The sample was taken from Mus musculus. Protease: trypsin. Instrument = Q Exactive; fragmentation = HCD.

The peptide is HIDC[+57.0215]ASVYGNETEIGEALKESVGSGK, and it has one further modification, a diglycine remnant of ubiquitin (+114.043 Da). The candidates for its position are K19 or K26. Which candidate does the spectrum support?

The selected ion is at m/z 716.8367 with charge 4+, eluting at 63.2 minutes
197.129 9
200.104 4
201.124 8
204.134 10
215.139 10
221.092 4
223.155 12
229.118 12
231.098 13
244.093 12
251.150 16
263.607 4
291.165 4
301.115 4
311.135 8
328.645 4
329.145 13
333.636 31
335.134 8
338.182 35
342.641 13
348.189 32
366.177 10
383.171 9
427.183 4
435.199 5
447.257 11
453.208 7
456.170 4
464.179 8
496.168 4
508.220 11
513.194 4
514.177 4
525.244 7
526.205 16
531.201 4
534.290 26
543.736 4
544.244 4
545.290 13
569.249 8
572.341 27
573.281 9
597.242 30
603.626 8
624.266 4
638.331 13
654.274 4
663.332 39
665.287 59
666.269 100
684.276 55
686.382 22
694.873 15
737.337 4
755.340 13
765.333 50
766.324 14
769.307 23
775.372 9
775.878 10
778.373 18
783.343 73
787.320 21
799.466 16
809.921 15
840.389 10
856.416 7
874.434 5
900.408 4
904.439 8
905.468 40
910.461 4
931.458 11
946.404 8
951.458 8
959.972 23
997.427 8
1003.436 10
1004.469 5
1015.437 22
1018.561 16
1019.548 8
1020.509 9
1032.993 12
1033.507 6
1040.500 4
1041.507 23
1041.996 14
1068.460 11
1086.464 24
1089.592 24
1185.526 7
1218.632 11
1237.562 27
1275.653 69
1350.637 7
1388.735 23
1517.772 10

The ions y4 at 348.189, y6 at 534.290 and y7 at 663.332 fit K19 and not K26. The peptide is HIDC[+57.0215]ASVYGNETEIGEALK[+114.0429]ESVGSGK, with the modification on K19.

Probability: 99%
Peak identities:
204.134  y2
291.165  y3
348.189  y4
447.257  y5
534.290  y6
663.332  y7
905.468  y8
1018.561  y9
1089.592  y10
545.290  y10++
1218.632  y11
1275.653  y12
638.331  y12++
1388.735  y13
694.873  y13++
1517.772  y14
809.921  y15++
874.434  y16++
931.458  y17++
959.972  y18++
1041.507  y19++
251.150  b2
366.177  b3
526.205  b4
263.607  b4++
597.242  b5
684.276  b6
342.641  b6++
783.343  b7
946.404  b8
1003.436  b9
951.458  y18-NH3++
1032.993  y19-NH3++
666.269  b6-H2O
333.636  b6-H2O++
765.333  b7-H2O
383.171  b7-H2O++
665.287  b12-H2O++
223.155  a2
338.182  a3
569.249  a5
201.124  internal ID-CO
221.092  internal YG
229.118  internal ID
231.098  internal ET
244.093  internal NE
301.115  internal GNE
335.134  internal YGN
464.179  internal YGNE